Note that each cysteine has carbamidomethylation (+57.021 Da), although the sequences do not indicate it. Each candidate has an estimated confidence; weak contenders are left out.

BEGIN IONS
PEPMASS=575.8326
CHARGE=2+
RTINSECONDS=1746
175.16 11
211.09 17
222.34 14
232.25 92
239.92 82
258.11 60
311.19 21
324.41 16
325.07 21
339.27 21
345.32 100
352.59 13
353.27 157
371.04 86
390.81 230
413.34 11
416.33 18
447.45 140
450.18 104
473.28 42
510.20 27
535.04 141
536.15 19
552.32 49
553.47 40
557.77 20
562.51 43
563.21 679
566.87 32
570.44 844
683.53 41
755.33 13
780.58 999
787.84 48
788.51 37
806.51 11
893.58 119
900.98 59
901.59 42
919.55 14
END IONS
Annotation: 175.16 -> y(1); 232.25 -> y(2); 345.32 -> y(3); 416.33 -> y(4); 473.28 -> y(5); 570.44 -> y(6); 683.53 -> y(7); 780.58 -> y(8); 390.81 -> y(8) 2+; 893.58 -> y(9); 447.45 -> y(9) 2+; 258.11 -> b(2); 806.51 -> b(8); 552.32 -> y(6)-H2O; 353.27 -> b(3)-H2O; 450.18 -> b(4)-H2O; 788.51 -> b(8)-H2O; 901.59 -> b(9)-H2O; 566.87 -> parent-H2O 2+
Potential peptides:
1) EQLPLPGAIGR: firm, 99%
Modified residues: none | Chemical formula: C51H87N15O15 | Calculated mass: 1149.6506 Da | Precursor error: +0.0 ppm | Intensity explained: 69% | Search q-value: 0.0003 | Precursor neutral mass: 1149.651 Da | Order not fixed by the main ion series: E1-Q2

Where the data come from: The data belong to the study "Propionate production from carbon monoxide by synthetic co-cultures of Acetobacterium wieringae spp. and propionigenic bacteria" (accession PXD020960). Species in the dataset: Acetobacterium wieringae and Anaerotignum neopropionicum DSM 3847. Recorded for this sample: strain: Acetobacterium wieringae strain JM + Anaerotignum neopropionicum DSM 3847; material: cell pellet; treatment: carbon monoxide with 20 mM acetate; medium: basal medium with 1 mM formate, 0.1 g/L yeast extract, 20 mM acetate, CO/N2/CO2 (50:30:20) headspace; time: day 4; extract: SDS lysate, in-gel trypsin digest; fraction: gel slice 1. The peptides come from proteins digested with trypsin. Spectra from LTQ Orbitrap, fragmentation method CID. Low-resolution MS/MS; allow 0.5 m/z on fragment masses.